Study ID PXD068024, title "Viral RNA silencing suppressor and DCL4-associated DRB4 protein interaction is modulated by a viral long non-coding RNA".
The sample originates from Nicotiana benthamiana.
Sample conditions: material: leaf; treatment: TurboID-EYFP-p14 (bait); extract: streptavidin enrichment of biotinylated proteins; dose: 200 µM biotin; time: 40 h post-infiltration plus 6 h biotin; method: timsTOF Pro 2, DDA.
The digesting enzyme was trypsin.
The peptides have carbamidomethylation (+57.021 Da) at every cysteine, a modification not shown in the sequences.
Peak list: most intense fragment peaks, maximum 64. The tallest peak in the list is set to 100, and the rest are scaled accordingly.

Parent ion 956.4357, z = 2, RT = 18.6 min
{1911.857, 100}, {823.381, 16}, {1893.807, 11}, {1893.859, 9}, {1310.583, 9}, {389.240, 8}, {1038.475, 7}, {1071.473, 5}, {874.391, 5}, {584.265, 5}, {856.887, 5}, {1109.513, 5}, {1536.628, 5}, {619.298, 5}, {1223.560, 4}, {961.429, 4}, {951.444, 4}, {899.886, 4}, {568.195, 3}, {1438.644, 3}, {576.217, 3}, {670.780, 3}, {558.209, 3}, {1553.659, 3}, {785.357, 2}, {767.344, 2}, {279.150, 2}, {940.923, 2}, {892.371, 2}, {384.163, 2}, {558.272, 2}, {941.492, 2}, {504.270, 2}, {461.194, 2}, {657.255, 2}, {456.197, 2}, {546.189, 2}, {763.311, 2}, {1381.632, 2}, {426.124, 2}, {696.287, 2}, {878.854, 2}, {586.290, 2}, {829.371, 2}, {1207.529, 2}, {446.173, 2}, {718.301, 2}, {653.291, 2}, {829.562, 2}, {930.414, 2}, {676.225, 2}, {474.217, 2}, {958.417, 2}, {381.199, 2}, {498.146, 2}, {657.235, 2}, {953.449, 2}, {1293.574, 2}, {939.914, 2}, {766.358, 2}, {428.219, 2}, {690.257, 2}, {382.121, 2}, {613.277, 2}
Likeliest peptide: ISASDGASNASQGFDDLEK
P(correct): 99%
Formula: C78H122N22O34 | Precursor error: +3.9 ppm | Share of listed intensity explained: 65% | Bond coverage: 14 of 18 | Measured neutral mass: 1910.857 Da | Stretches of unproven order: S2-S4, L17-K19
Interpreted peaks:
1911.857 precursor
823.381 y7
1310.583 y12
389.240 y3
1038.475 y9
1071.473 b12-H2O
874.391 b10
584.265 b7-H2O
1109.513 y10
1536.628 y15-NH3
619.298 y5
1223.560 y11
961.429 b11
951.444 y8
899.886 y18++
1438.644 y14
1553.659 y15
785.357 b9-H2O
504.270 y4
1381.632 y13
474.217 b5
1293.574 b14
766.358 y6